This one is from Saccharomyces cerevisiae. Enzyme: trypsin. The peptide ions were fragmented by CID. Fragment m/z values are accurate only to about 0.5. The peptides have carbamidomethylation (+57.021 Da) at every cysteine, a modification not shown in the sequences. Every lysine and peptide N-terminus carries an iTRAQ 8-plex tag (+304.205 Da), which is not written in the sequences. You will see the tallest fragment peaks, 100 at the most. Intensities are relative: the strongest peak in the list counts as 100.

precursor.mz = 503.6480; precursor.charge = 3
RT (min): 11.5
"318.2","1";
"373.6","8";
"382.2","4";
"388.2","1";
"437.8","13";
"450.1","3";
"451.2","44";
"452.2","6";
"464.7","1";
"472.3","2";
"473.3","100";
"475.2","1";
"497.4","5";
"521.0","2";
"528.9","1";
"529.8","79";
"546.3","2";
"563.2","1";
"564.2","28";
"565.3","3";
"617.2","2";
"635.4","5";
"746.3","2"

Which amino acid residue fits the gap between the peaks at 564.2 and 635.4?
The gap is 71.2, which matches alanine (A), residue mass 71.0.

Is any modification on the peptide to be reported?
No, none to report.

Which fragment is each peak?
y1 +K	451.2
y2 +L	564.2
y3 +A	635.4
y4++ +Q	382.2
b2 +AV	475.2
b5 +AAE	746.3
b7++ +QA	473.3
b8++ +L	529.8
b6++ or y5-H2O++	437.8
y1 isotope	452.2
y2 isotope	565.3

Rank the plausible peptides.
AVAAEQALK
Reliability: very strong
Alternatives: n/a

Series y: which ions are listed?
y1, y2, y3 and y4.